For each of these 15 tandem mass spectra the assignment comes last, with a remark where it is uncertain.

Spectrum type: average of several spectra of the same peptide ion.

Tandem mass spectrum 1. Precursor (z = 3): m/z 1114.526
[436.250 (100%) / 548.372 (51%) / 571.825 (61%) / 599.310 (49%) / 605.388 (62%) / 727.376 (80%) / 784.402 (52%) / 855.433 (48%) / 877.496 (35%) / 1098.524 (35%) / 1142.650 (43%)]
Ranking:
1. (+304.21)-MYQGAGGEAGGPGASGMDDDAPPASGGAGPK(+304.21): 90%
What each peak is: 436.25 [b1], 548.37 [y2], 571.83 [y10 2+], 599.31 [b2], 605.39 [y3], 727.38 [b3], 784.40 [b4], 855.43 [b5], 877.50 [y7], 1098.52 [b8], 1142.65 [y10]

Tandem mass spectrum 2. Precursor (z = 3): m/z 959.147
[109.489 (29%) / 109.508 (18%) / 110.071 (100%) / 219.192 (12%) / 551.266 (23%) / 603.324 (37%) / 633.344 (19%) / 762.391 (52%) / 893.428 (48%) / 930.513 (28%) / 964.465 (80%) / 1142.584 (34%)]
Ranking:
1. (+304.21)-AQEEMAHLLYGADPDVVQ(+0.98)PMTVR: 90%
What each peak is: 110.07 [immonium H], 551.27 [b7 2+], 603.32 [y5], 633.34 [b3], 762.39 [b4], 893.43 [b5], 930.51 [y8], 964.47 [b6], 1142.58 [y10]

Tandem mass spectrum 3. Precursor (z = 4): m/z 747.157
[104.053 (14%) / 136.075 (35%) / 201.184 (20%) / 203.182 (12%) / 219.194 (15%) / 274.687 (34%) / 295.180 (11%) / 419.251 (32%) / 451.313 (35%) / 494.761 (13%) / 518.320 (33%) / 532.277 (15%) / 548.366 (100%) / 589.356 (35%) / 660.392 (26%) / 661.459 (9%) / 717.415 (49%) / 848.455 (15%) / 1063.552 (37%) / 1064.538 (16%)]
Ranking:
1. (+304.21)-NVAAGMTGGLAYLLDEDDTLLPK(+304.21): 70%
2. (+304.21)-NVAAGMTGGLAYILDEDN(+0.98)TLLPK(+304.21): 20%
More than one sequence is compatible with the scan.
What each peak is for the leading candidate: 104.05 [immonium M], 136.08 [immonium Y], 274.69 [y2 2+], 419.25 [b1], 451.31 [y1], 518.32 [b2], 548.37 [y2], 589.36 [b3], 660.39 [b4], 717.42 [b5], 848.46 [b6], 1063.55 [b9], 1064.54 [b9 iso1]

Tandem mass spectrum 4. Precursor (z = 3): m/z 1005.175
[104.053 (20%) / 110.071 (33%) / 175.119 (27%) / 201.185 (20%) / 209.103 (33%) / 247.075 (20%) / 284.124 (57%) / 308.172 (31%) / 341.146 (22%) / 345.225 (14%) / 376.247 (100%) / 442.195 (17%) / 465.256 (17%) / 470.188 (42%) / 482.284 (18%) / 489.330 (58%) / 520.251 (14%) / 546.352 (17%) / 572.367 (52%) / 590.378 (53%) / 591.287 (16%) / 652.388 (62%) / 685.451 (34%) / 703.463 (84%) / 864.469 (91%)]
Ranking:
1. (+304.21)-AITLPGEGEIMDMMAVADPDAVHAVR: 90%
What each peak is: 104.05 [immonium M], 110.07 [immonium H], 175.12 [y1], 209.10 [int HA], 247.08 [int MD], 284.12 [int PGE], 308.17 [int AVH], 341.15 [int PGEG], 345.23 [y3], 376.25 [b1], 465.26 [y4-NH3], 470.19 [int PGEGE], 482.28 [y4], 489.33 [b2], 520.25 [int PDAVH], 572.37 [b3-H2O], 590.38 [b3], 591.29 [int PDAVHA], 652.39 [y6], 685.45 [b4-H2O], 703.46 [b4], 864.47 [y8]

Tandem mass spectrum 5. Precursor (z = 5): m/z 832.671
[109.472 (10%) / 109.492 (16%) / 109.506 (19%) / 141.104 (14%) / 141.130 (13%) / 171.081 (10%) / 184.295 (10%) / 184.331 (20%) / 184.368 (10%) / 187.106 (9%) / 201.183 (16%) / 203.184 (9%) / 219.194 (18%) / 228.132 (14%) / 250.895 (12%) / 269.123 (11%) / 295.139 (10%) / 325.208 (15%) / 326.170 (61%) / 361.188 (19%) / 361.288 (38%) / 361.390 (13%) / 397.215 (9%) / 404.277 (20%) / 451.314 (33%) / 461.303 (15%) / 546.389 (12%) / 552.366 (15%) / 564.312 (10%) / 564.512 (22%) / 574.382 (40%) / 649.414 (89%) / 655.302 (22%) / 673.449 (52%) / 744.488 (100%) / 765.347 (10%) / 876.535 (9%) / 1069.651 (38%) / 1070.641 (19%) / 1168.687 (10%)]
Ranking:
1. (+304.21)-VGLVAPIDVVVQPGNTGLDPSQTSFFQVLNIPTK(+304.21): 90%
What each peak is: 228.13 [int VQ], 269.12 [int PGN], 295.14 [int FF], 325.21 [y3 2+], 326.17 [int PID], 404.28 [b1], 451.31 [y1], 461.30 [b2], 546.39 [a3], 552.37 [y2], 574.38 [b3], 649.41 [y3], 673.45 [b4], 744.49 [b5], 876.54 [y5], 1069.65 [b8], 1070.64 [b8 iso1]

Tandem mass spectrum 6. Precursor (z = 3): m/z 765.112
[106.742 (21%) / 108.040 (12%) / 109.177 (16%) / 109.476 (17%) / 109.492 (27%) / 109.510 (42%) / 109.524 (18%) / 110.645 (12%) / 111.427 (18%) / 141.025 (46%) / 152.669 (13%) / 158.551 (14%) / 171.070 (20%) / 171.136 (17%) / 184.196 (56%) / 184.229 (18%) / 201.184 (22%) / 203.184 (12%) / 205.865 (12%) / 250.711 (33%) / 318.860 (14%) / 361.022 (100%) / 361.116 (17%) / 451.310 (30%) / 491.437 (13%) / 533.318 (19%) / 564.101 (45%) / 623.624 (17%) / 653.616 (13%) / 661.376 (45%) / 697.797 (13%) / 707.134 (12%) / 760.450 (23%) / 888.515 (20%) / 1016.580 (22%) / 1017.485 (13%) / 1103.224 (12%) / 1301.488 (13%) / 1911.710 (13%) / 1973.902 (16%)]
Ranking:
1. (+304.21)-LN(+0.98)QVQAGLSALEEALK(+304.21): 85%
2. something unlisted: 15%
What each peak is: 451.31 [y1], 533.32 [b2], 661.38 [b3], 760.45 [b4], 888.52 [b5], 1016.58 [b7]

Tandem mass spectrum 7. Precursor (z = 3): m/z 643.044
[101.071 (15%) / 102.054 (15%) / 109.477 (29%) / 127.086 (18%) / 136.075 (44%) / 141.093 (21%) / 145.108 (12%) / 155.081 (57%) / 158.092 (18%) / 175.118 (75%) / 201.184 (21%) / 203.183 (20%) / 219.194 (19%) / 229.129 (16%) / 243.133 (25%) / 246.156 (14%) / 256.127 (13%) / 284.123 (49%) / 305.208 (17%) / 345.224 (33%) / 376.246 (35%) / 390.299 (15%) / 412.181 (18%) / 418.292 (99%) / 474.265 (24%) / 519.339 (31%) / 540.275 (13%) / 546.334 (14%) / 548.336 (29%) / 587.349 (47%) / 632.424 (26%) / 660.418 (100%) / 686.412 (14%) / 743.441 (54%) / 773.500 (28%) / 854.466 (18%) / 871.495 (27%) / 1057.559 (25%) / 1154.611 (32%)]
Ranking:
1. (+304.21)-LEIIPGEQGVIEVAR: 99%
What each peak is: 101.07 [immonium Q], 102.05 [immonium E], 127.09 [int PG-CO], 155.08 [int PG], 158.09 [y1-NH3], 175.12 [y1], 229.13 [y2-NH3], 243.13 [int EI], 246.16 [y2], 284.12 [int PGE], 305.21 [intact tag], 345.22 [y3], 390.30 [a1], 412.18 [int PGEQ], 418.29 [b1], 474.27 [y4], 519.34 [a2], 587.35 [y5], 632.42 [a3], 660.42 [b3], 686.41 [y6], 743.44 [y7], 773.50 [b4], 854.47 [y8-NH3], 871.50 [y8], 1057.56 [y10], 1154.61 [y11]

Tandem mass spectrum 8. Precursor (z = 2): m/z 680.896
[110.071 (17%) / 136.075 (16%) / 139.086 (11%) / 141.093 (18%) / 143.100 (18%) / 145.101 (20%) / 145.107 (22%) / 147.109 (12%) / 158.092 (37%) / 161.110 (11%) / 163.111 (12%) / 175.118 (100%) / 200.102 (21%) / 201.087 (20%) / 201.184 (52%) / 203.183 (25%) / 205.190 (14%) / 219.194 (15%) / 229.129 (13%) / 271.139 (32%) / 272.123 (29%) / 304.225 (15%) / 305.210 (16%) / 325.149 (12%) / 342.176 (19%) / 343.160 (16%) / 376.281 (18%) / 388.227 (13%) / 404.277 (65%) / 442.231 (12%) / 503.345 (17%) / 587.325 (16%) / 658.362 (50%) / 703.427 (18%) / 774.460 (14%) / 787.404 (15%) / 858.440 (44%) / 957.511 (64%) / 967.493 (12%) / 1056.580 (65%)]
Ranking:
1. (+304.21)-VVAEAAQAAAR: 99%
What each peak is: 158.09 [y1-NH3], 175.12 [y1], 200.10 [int AQ], 201.09 [int AE], 229.13 [y2-NH3], 271.14 [int AAQ], 272.12 [int AEA], 305.21 [intact tag], 342.18 [int AAQA], 343.16 [int AEAA], 376.28 [a1], 388.23 [y4], 404.28 [b1], 503.35 [b2], 587.33 [y6], 658.36 [y7], 703.43 [b4], 774.46 [b5], 787.40 [y8], 858.44 [y9], 957.51 [y10]

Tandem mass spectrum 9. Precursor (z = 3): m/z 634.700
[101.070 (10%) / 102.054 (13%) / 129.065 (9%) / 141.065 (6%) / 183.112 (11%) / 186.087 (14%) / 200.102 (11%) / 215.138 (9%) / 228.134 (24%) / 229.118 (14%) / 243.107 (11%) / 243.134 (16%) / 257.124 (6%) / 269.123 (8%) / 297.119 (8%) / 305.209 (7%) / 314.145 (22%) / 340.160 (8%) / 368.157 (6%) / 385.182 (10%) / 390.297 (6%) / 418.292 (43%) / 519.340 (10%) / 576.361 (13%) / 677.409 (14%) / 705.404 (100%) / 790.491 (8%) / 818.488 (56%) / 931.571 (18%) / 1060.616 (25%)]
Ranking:
1. (+304.21)-ITGEILEIVAGANAQV: 90%
What each peak is: 101.07 [immonium Q], 102.05 [immonium E], 129.07 [int AG], 186.09 [int AN], 200.10 [int AQ], 215.14 [int EI-CO], 228.13 [y2-H2O], 229.12 [y2-NH3], 243.11 [int GAN], 243.13 [int EI], 257.12 [int ANA], 305.21 [intact tag], 314.15 [int NAQ], 385.18 [int ANAQ], 390.30 [a1], 418.29 [b1], 519.34 [b2], 576.36 [b3], 677.41 [a4], 705.40 [b4], 790.49 [a5], 818.49 [b5], 931.57 [b6], 1060.62 [b7]

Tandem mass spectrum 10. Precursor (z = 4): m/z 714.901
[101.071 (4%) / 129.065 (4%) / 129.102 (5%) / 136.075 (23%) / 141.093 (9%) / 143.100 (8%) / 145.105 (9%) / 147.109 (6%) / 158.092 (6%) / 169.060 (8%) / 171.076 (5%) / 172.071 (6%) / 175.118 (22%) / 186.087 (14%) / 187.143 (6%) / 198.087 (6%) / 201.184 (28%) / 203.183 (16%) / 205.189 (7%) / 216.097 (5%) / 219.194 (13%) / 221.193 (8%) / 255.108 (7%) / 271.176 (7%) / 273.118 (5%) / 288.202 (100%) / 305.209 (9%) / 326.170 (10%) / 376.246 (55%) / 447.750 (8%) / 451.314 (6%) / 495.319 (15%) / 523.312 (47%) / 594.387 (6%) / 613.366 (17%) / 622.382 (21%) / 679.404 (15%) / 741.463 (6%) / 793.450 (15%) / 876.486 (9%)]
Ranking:
1. (+304.21)-AFVGNTIGQANGVYDK(+304.21)PLDLR: 90%
What each peak is: 101.07 [immonium Q], 136.08 [immonium Y], 158.09 [y1-NH3], 172.07 [int GN], 175.12 [y1], 186.09 [int GQ], 198.09 [int NT-H2O], 216.10 [int NT], 255.11 [int GNT-H2O], 271.18 [y2-NH3], 273.12 [int GNT], 288.20 [y2], 305.21 [intact tag], 326.17 [int PLD], 376.25 [b1], 495.32 [a2], 523.31 [b2], 594.39 [a3], 613.37 [y5], 622.38 [b3], 679.40 [b4], 793.45 [b5], 876.49 [b6-H2O]

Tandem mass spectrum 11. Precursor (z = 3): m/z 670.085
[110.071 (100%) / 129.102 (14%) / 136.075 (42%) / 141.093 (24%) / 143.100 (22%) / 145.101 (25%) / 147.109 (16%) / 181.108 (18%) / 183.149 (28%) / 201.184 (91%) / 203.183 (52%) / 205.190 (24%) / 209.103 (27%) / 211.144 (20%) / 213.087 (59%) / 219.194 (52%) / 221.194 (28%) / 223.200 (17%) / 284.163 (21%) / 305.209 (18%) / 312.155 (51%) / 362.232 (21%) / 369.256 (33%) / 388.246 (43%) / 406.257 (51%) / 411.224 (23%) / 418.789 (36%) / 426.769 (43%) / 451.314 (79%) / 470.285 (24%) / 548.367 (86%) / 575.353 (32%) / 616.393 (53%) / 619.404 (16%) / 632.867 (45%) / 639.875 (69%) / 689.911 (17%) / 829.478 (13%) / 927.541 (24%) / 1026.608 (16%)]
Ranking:
1. (+304.21)-TPLPDVVIIHAPK(+304.21): 99%
What each peak is: 110.07 [immonium H], 305.21 [intact tag], 312.16 [int PDV], 406.26 [b1], 411.22 [int PDVV], 451.31 [y1], 548.37 [y2], 616.39 [b3], 619.40 [y3], 927.54 [b6], 1026.61 [b7]

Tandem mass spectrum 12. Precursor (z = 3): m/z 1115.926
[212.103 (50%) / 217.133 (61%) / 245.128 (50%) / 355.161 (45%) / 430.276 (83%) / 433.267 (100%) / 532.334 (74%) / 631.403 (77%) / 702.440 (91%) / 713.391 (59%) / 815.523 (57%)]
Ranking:
1. (+304.21)-QVVALC(+57.02)QAPFLLDDPNVGMLFPADAIAR: 90%
What each peak is: 212.10 [int PN], 217.13 [int PF-CO], 245.13 [int PF], 355.16 [int PADA], 430.28 [y4], 433.27 [b1], 532.33 [b2], 631.40 [b3], 702.44 [b4], 713.39 [y7], 815.52 [b5]

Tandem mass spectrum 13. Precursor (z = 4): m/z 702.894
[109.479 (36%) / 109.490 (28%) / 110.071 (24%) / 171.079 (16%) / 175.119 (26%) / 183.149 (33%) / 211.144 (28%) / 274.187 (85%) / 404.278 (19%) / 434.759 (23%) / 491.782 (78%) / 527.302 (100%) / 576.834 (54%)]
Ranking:
1. (+304.21)-VVIDHNAVPIFVQLLASPSDDVR: 90%
What each peak is: 110.07 [immonium H], 175.12 [y1], 183.15 [int PI-CO], 211.14 [int PI], 274.19 [y2], 404.28 [b1], 434.76 [b5 2+], 491.78 [b6 2+], 527.30 [b7 2+], 576.83 [b8 2+]

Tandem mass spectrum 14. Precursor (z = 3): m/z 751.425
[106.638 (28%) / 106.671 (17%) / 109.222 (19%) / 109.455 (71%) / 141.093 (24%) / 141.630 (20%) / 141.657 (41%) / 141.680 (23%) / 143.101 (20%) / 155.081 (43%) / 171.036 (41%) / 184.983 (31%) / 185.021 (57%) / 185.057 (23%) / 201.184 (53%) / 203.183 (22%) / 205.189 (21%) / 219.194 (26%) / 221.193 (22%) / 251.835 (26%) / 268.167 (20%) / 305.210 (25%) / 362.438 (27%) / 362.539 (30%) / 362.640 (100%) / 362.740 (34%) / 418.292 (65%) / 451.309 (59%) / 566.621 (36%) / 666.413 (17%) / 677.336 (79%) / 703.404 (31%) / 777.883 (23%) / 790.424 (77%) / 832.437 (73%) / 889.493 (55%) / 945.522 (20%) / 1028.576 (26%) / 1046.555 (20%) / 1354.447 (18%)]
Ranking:
1. (+304.21)-IGNNEITILVN(+0.98)DAEK(+304.21): 99%
What each peak is: 305.21 [intact tag], 418.29 [b1], 451.31 [y1], 703.40 [b4], 832.44 [b5], 889.49 [y13 2+], 945.52 [b6], 1028.58 [b7-H2O], 1046.56 [b7]

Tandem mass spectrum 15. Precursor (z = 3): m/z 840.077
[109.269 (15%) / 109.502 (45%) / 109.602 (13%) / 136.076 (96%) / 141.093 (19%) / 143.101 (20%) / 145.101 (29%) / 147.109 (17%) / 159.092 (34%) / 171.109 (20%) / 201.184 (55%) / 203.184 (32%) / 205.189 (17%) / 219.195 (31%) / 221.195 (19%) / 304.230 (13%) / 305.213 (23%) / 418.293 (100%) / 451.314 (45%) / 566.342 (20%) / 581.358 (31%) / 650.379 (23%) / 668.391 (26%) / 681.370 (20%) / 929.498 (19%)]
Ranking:
1. (+304.21)-IYSFNEGNYQMWDDK(+304.21): 99%
What each peak is: 136.08 [immonium Y], 159.09 [immonium W], 305.21 [intact tag], 418.29 [b1], 451.31 [y1], 566.34 [y2], 581.36 [b2], 650.38 [b3-H2O], 668.39 [b3], 681.37 [y3], 929.50 [b5]

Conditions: The sample is from Arabidopsis thaliana. Tandem mass spectra were obtained by HCD.